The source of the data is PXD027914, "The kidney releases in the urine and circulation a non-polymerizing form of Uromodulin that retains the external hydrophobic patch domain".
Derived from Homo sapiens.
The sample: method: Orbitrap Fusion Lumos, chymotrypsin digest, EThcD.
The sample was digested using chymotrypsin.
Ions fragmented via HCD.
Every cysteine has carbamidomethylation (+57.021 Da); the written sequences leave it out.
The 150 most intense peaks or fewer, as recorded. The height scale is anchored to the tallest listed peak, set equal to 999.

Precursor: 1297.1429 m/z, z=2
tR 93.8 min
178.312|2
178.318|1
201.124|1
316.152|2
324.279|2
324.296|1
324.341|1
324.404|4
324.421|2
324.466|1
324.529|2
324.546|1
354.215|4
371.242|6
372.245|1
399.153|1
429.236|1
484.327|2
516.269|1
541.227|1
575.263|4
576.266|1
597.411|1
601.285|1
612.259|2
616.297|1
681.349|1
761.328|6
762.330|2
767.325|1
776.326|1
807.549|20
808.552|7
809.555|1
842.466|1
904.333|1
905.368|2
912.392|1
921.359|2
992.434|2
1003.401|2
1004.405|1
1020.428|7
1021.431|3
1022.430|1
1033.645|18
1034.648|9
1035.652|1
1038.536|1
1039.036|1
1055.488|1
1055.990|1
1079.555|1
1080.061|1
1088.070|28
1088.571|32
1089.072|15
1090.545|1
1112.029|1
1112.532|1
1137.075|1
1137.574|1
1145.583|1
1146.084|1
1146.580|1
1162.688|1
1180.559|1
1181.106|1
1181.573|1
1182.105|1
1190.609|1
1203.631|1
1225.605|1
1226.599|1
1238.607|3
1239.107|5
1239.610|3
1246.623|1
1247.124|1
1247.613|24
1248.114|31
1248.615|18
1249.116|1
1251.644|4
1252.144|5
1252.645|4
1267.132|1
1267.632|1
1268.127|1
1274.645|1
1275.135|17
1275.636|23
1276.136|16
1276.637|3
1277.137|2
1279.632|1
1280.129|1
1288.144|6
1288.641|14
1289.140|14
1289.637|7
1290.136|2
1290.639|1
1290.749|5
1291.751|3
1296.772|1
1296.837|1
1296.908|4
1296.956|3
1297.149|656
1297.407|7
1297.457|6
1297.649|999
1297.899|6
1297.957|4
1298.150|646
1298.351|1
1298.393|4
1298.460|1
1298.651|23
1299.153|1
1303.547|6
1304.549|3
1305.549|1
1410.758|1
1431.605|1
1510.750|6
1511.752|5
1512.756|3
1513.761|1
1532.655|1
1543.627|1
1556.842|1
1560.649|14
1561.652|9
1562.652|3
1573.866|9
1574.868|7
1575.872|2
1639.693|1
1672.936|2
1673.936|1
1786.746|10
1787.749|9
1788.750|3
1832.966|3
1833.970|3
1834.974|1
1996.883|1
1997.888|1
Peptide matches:
* TMADRGECVPGEQEPEPILIPRV, 0.99
Elemental formula: C110H181N31O37S2 | Calculated monoisotopic mass: 2592.2676 Da | Error: +1.4 ppm | Protein: Protein AMBP (AMBP, P02760) | Location: 181-203 | Cleavage: one end was not made by the enzyme
Fragment annotation: y3-NH3 (354.215), y3 (371.242), y3 isotope (372.245), y4 (484.327), PGEQE internal (541.227), b5 (575.263), b5 isotope (576.266), y5 (597.411), b7 (761.328), b7 isotope (762.330), y7 (807.549), y7 isotope (808.552), y7 2nd isotope (809.555), b8-NH3 (904.333), b8 (921.359), a9 (992.434), b9-NH3 (1003.401), b9-NH3 isotope (1004.405), b9 (1020.428), b9 isotope (1021.431), b9 2nd isotope (1022.430), y9 (1033.645), y9 isotope (1034.648), y9 2nd isotope (1035.652), b19^2 (1055.488), b19^2 isotope (1055.990), y19-NH3^2 (1079.555), y19-NH3^2 isotope (1080.061), y19^2 (1088.070), y19^2 isotope (1088.571), y19^2 2nd isotope (1089.072), b20^2 (1112.029), b20^2 isotope (1112.532), y20-NH3^2 (1137.075), y20-NH3^2 isotope (1137.574), y20^2 (1145.583), y20^2 isotope (1146.084), y20^2 2nd isotope (1146.580), y10 (1162.688), y21^2 (1181.106), b22^2 (1238.607), b22^2 isotope (1239.107), b22^2 2nd isotope (1239.610), y22^2 (1246.623), y22^2 isotope (1247.124), precursor-H2O^2 (1288.144), precursor-NH3^2 (1288.641), precursor-NH3^2 isotope (1289.140), precursor-NH3^2 2nd isotope (1289.637), precursor-NH3^2 3rd isotope (1290.136), y11 (1290.749), y11 isotope (1291.751), precursor^2 (1297.149), precursor^2 isotope (1297.649), precursor^2 2nd isotope (1298.150), b12 (1303.547), b12 isotope (1304.549), b12 2nd isotope (1305.549), b13 (1431.605), a14 (1532.655), b14-NH3 (1543.627), y14-NH3 (1556.842), b14 (1560.649), b14 isotope (1561.652), b14 2nd isotope (1562.652), y14 (1573.866), y14 isotope (1574.868), y14 2nd isotope (1575.872), b15-H2O (1639.693), y15 (1672.936), y15 isotope (1673.936), b16 (1786.746), b16 isotope (1787.749), b16 2nd isotope (1788.750), y16 (1832.966), y16 isotope (1833.970), y16 2nd isotope (1834.974), b18 (1996.883), b18 isotope (1997.888)